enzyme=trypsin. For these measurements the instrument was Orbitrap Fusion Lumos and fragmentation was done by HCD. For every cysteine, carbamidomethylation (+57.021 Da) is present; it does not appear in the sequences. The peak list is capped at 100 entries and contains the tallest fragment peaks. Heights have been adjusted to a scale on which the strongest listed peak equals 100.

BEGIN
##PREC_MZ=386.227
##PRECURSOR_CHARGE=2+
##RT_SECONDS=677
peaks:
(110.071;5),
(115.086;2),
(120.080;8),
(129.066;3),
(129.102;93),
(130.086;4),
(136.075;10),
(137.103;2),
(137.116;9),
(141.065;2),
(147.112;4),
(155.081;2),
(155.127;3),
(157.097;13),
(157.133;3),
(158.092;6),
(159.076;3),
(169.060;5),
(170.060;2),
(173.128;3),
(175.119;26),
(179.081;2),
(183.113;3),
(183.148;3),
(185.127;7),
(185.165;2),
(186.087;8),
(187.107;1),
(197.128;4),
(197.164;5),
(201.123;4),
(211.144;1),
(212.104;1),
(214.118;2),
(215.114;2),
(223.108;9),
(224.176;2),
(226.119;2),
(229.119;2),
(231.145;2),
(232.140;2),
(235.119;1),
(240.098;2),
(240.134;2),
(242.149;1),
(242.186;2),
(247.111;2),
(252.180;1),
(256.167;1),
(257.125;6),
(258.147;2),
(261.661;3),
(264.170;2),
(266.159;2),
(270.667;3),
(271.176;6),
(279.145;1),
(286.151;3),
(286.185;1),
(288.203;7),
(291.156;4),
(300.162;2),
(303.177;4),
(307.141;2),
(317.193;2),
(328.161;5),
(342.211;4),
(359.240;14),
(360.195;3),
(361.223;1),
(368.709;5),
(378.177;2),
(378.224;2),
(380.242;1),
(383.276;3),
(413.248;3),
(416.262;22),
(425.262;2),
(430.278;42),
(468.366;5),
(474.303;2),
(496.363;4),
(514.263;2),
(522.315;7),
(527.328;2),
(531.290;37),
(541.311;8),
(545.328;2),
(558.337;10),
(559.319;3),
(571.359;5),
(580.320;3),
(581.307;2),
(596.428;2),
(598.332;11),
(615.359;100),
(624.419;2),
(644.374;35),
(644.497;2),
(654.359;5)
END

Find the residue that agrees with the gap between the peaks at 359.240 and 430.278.
The spacing comes out at 71.038. That corresponds to alanine (A), residue mass 71.037.

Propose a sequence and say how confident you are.
GVGQAAIR
ID confidence: 0.99
Not ruled out: n/a

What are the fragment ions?
- 129.102: a2
- 157.097: b2
- 157.133: int(AI-28)
- 158.092: y1-17
- 175.119: y1
- 185.127: int(AI)
- 186.087: int(GQ)
- 214.118: b3
- 256.167: int(AAI)
- 257.125: int(GQA)
- 271.176: y2-17
- 288.203: y2
- 328.161: int(GQAA)
- 342.211: y3-17
- 359.240: y3
- 413.248: y4-17
- 430.278: y4
- 541.311: y5-17
- 558.337: y5
- 598.332: y6-17
- 615.359: y6

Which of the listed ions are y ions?
y1, y2, y3, y4, y5 and y6.

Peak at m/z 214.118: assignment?
Ion: b3. m/z: 214.118. Corresponds to the first 3 residues (GVG), charge 1+.

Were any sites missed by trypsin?
None present.

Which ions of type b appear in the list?
b2 and b3.